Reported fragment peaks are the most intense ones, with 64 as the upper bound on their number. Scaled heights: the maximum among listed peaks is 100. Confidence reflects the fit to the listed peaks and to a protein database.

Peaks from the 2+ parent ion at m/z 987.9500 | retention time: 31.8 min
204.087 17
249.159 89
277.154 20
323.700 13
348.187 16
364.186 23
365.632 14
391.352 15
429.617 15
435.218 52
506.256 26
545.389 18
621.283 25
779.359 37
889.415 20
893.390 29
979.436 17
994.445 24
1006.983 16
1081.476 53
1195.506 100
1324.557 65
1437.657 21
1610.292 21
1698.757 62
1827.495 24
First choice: YISSSLENSTNSADASSNK
Reliability: high, 99%
Mods: none | Molecular formula: C79H127N23O36 | Mass error: +2.0 ppm | Share of listed intensity explained: 79% | Bond coverage: 13 of 18 | Source protein: Ran-binding protein 3 (RANBP3, Q9H6Z4) | Protein's organism: Homo sapiens | Precursor neutral mass: 1973.885 Da
Ions assigned:
204.087 17 none
249.159 89 a2
277.154 20 b2
323.700 13 none
348.187 16 y3
364.186 23 b3
365.632 14 none
391.352 15 none
429.617 15 none
435.218 52 y4
506.256 26 y5
545.389 18 none
621.283 25 y6
779.359 37 y8
889.415 20 none
893.390 29 y9
979.436 17 precursor-NH3^2
994.445 24 y10
1006.983 16 none
1081.476 53 y11
1195.506 100 y12
1324.557 65 y13
1437.657 21 y14
1610.292 21 none
1698.757 62 y17
1827.495 24 none

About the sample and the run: Origin (species): Homo sapiens. Conditions of this sample: material: exosomes (extracellular vesicles) from AML blasts; clinical group: acute myeloid leukemia; method: LC-MS/MS, Q Exactive. MS2 fragmentation method: HCD.